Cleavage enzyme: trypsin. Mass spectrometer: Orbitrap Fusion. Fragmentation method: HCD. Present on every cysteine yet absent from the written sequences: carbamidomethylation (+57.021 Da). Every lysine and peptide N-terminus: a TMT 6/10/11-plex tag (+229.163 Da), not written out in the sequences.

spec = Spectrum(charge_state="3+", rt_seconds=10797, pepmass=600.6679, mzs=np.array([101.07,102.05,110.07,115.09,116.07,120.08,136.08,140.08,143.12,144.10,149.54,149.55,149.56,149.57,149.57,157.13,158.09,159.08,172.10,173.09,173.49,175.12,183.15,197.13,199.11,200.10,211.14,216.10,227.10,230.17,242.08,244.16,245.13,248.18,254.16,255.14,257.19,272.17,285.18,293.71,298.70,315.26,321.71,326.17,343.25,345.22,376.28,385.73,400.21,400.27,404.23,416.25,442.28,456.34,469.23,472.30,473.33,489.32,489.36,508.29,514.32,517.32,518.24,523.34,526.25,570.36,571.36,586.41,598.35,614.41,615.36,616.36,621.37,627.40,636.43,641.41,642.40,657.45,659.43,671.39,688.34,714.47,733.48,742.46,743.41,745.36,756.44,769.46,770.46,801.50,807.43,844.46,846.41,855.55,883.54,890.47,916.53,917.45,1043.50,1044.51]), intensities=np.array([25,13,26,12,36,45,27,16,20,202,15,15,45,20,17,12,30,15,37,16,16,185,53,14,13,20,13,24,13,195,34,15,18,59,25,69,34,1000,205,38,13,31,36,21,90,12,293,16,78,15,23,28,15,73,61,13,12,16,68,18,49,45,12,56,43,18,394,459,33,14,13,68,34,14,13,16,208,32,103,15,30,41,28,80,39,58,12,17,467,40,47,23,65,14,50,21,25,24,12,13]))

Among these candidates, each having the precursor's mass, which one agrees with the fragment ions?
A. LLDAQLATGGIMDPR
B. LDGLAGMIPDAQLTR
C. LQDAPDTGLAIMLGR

Answer: A
b and y ion matches: 13 for A, 4 for B and 3 for C.

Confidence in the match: 0.99
Fragment matches:
ion	m/z
y1	175.12
y2	272.17
y4	518.24
y6	688.34
y7	745.36
y8	846.41
y9	917.45
b1	343.25
b2	456.34
b3	571.36
b4	642.40
b5	770.46
b6	883.54
y1-NH3	158.09
y2-H2O	254.16
y2-NH3	255.14
a1	315.26
a4	614.41
a5	742.46
a6	855.55
int. TG	159.08
int. AT	173.09
int. AQ	200.10
int. TGG	216.10
Q immonium	101.07
tag ion	230.17